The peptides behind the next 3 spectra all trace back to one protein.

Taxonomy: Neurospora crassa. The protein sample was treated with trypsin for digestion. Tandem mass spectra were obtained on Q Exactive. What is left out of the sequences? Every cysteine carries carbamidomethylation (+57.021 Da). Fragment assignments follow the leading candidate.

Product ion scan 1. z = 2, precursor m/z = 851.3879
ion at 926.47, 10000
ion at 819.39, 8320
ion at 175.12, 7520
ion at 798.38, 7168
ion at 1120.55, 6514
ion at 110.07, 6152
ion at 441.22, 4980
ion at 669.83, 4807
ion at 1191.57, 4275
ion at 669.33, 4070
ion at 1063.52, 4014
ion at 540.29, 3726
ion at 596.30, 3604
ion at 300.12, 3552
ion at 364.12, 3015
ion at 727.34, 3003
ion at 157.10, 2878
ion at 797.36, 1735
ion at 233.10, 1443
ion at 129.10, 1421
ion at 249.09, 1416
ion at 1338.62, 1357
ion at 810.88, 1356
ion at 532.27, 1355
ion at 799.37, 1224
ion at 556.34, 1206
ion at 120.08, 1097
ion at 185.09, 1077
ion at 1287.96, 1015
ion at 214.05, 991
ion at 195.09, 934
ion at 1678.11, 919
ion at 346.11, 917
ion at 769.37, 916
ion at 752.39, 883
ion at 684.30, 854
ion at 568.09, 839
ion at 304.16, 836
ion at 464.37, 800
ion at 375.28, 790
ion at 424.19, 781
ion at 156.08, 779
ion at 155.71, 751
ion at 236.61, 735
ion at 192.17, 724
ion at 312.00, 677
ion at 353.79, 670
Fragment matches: {"110.07": "H immonium", "120.08": "F immonium", "175.12": "y1+", "185.09": "b2-CH4SO+", "195.09": "GH internal", "249.09": "b2+", "300.12": "b3-CH4SO+", "304.16": "y2+", "346.11": "b3-H2O+", "364.12": "b3+", "424.19": "y3-NH3+", "441.22": "y3+", "532.27": "y8++", "540.29": "y4+", "596.30": "y10++", "669.33": "y5+", "669.83": "y11++", "727.34": "y12++", "798.38": "y6+", "819.39": "parent-CH4SO++", "926.47": "y7+", "1063.52": "y8+", "1120.55": "y9+", "1191.57": "y10+"}
Candidate sequences:
#1 TM(ox)DFAGHKEEVHER (0.99)

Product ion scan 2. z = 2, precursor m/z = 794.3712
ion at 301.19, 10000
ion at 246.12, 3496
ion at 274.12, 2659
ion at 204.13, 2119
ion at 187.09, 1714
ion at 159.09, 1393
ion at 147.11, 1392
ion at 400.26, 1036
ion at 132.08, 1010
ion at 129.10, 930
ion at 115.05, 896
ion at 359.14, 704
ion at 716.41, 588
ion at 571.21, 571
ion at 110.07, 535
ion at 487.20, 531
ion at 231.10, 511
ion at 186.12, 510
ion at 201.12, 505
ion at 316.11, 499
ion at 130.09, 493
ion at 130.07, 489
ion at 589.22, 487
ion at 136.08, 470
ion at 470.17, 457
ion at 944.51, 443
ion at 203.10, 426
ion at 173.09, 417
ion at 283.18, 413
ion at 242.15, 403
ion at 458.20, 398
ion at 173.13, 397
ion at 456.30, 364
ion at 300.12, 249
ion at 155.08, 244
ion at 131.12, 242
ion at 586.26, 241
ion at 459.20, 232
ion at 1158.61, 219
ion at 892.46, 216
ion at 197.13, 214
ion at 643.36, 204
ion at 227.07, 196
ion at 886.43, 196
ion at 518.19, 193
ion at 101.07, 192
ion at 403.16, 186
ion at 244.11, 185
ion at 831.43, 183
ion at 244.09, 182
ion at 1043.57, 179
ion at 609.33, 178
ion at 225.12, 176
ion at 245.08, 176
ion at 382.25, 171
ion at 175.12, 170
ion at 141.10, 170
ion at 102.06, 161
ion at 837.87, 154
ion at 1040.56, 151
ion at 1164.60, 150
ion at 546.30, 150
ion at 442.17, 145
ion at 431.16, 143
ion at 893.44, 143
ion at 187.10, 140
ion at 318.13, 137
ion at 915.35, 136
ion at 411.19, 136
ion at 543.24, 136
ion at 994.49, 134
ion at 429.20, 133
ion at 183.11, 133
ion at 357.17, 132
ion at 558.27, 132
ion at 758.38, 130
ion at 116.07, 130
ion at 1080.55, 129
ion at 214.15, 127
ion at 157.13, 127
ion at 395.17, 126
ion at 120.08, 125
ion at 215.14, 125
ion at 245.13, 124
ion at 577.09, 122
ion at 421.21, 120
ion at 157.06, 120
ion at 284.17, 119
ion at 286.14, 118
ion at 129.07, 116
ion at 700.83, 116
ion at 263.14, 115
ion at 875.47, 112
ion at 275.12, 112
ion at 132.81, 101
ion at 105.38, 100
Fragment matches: {"101.07": "Q immonium", "102.06": "E immonium", "129.10": "y1-H2O+", "130.09": "y1-NH3+", "147.11": "y1+", "155.08": "PG internal", "159.09": "W immonium", "186.12": "y2-H2O+", "187.10": "y2-NH3+", "197.13": "VP internal", "204.13": "y2+", "214.15": "IQ-CO internal", "227.07": "ED-H2O internal", "242.15": "IQ internal", "244.09": "QD internal", "245.08": "ED internal", "246.12": "a2+", "274.12": "b2+", "283.18": "y3-H2O+", "301.19": "y3+", "316.11": "EDA internal", "359.14": "DGW internal", "382.25": "y4-H2O+", "400.26": "y4+", "403.16": "b3+", "429.20": "EDAI internal", "431.16": "WED internal", "458.20": "DGWV internal", "487.20": "QDGW internal", "518.19": "b4+", "571.21": "b5-H2O+", "589.22": "b5+", "643.36": "y6+", "758.38": "y7+", "886.43": "y8+"}
Candidate sequences:
#1 SWEDAIQDGWVPGK (0.99)

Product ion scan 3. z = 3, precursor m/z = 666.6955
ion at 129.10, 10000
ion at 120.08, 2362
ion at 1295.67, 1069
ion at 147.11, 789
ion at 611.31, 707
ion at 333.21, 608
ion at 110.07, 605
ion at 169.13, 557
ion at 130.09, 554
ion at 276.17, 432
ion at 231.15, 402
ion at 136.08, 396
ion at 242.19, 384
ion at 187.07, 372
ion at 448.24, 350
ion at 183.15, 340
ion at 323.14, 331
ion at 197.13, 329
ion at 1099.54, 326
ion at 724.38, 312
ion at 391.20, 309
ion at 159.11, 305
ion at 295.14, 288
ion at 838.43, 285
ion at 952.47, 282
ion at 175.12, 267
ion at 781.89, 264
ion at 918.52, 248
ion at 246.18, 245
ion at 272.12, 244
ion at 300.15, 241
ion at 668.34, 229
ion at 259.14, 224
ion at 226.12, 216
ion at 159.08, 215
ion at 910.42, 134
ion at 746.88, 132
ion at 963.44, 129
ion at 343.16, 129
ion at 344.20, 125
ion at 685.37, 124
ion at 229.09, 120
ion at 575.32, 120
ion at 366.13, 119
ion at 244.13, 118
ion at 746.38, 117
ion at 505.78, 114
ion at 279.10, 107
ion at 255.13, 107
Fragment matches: {"120.08": "F immonium", "129.10": "y1-H2O+", "130.09": "y1-NH3+", "136.08": "Y immonium", "147.11": "y1+", "246.18": "y2+", "259.14": "b2-NH3+", "276.17": "b2+", "300.15": "DAL internal", "333.21": "y3+", "344.20": "PVF internal", "366.13": "YDS internal", "391.20": "b3+", "448.24": "y4+", "575.32": "b5+", "611.31": "y5+", "685.37": "PVFNNL internal", "724.38": "y6+", "838.43": "y7+", "952.47": "y8+", "1099.54": "y9+", "1295.67": "y11+"}
Candidate sequences:
#1 FKDALKPVFNNLYDSVK (0.99)

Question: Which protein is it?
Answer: Ketol-acid reductoisomerase, mitochondrial (ilv-2, P38674).

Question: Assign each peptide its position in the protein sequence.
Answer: TMDFAGHKEEVHER (56-69), SWEDAIQDGWVPGK (119-132), FKDALKPVFNNLYDSVK (337-353).

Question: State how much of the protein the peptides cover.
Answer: The covered part amounts to 45 of 402 residues (11%).